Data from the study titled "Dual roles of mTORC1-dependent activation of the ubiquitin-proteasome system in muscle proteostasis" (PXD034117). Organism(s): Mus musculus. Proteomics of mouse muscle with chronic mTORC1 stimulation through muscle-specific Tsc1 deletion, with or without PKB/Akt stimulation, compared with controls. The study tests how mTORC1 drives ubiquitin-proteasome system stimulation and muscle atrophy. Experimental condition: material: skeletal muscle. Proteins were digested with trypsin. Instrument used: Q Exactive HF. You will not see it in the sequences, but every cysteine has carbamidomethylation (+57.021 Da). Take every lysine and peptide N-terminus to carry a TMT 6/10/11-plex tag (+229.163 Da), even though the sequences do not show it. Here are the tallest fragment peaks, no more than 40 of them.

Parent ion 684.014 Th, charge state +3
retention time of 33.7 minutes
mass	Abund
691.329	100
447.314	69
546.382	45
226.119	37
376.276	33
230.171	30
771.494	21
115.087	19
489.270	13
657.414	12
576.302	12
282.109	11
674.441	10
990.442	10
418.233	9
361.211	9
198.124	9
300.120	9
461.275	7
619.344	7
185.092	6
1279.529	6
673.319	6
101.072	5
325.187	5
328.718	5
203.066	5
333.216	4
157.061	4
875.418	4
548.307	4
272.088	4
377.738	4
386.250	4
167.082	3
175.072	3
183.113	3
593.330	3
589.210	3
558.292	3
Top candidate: MGASDPSDSSDPQVAK (99%)
Mods: only the fixed ones
Calculated mass: 2049.0090 Da
Explained intensity: 93%
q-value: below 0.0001
Protein's organism: Mus musculus
Identified fragments:
376.276  y1
447.314  y2
546.382  y3
674.441  y4
771.494  y5
386.250  y5^2
361.211  b1
418.233  b2
489.270  b3
576.302  b4
691.329  b5
875.418  b7
990.442  b8
1279.529  b11
657.414  y4-17
377.738  y5-17^2
558.292  b4-18
673.319  b5-18
333.216  a1
461.275  a3
548.307  a4
157.061  internal SS-18
167.082  internal PS-18
175.072  internal SS
185.092  internal PS
198.124  internal PQ-28
203.066  internal SD
226.119  internal PQ
282.109  internal SDP-18
300.120  internal SDP
325.187  internal PQV
589.210  internal PSDSSD
101.072  imm Q
230.171  intact tag